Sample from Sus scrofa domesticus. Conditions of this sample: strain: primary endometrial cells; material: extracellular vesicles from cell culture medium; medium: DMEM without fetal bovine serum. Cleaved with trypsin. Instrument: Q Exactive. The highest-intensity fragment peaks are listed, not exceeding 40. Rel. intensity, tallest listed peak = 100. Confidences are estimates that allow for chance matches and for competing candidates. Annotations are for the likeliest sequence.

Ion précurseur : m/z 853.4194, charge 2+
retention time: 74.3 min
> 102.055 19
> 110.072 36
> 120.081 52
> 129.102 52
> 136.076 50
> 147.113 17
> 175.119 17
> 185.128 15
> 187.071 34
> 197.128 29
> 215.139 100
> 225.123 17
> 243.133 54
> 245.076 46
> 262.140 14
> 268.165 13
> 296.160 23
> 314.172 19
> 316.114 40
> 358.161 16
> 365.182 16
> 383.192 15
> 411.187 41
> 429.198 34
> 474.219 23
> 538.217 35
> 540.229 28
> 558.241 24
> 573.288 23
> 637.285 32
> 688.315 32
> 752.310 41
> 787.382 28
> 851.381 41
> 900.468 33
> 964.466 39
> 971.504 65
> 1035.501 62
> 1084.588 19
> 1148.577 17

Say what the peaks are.
y1 at 147.113; y2 at 262.140; y4 at 538.217; y5 at 637.285; y6 at 752.310; y7 at 851.381; y8 at 964.466; y9 at 1035.501; y10 at 1148.577; b2 at 243.133; b3 at 314.172; b4 at 429.198; b5 at 558.241; y1-H2O at 129.102; y5-CH4SO at 573.288; y7-CH4SO at 787.382; y8-CH4SO at 900.468; y8-NH3++ at 474.219; y9-CH4SO at 971.504; y10-CH4SO at 1084.588; y12-NH3++ at 688.315; b2-H2O at 225.123; b3-H2O at 296.160; b4-H2O at 411.187; b5-H2O at 540.229; a1 at 102.055; a2 at 215.139; internal LA at 185.128; internal AD at 187.071; internal DE at 245.076; internal ADE at 316.114; internal DEI at 358.161

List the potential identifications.
ELADEIALVDVM[Oxidation]EDK, probability 90%